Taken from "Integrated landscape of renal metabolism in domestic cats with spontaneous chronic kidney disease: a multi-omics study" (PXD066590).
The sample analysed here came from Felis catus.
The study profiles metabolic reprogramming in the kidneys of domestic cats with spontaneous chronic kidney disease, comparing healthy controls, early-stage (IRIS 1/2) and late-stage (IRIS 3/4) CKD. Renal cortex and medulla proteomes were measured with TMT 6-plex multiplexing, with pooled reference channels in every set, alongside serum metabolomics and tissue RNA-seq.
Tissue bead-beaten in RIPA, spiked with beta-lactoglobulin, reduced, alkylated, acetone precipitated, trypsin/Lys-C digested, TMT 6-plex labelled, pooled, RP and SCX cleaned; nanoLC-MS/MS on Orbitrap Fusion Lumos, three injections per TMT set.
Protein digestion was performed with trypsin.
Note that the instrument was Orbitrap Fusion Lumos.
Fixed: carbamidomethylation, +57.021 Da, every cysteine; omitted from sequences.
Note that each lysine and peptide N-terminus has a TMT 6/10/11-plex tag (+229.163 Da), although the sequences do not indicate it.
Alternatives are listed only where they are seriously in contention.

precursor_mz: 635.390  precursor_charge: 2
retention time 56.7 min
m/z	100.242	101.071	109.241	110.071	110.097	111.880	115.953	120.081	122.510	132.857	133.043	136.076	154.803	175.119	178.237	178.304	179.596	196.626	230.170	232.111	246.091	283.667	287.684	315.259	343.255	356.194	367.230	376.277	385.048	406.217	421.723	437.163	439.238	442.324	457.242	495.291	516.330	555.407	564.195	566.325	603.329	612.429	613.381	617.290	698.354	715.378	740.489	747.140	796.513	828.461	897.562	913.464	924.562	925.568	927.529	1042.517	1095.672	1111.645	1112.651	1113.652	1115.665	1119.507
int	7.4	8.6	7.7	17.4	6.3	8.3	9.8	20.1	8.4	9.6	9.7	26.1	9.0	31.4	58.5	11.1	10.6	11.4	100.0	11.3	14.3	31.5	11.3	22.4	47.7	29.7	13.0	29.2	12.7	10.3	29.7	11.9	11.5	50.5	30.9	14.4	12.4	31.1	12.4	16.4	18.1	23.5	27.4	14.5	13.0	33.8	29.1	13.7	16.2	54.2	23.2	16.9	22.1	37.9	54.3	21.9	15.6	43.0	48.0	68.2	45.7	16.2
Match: LVLGPSTPTR, probability 99%
Modified residues: only the fixed ones | Chemical formula: C54[13C]4H101N14[15N]O16 | Calculated mass: 1268.7655 Da | Matched intensity: 40% | Backbone bonds with an ion: 7 of 9 | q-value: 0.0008 | From protein: Calponin-homology (CH) domain-containing protein (SMTN, A0ABI7ZSC8) | Protein positions: 354-363 | Taxon: Felis catus
Interpreted peaks:
  175.119 y1
  230.170 cleaved tag
  315.259 a1
  343.255 b1
  356.194 y3-NH3
  406.217 y8-NH3++
  442.324 b2
  457.242 y4-NH3
  555.407 b3
  612.429 b4
  698.354 y7-NH3
  715.378 y7
  796.513 b6
  828.461 y8
  897.562 b7
  927.529 y9
  1095.672 b9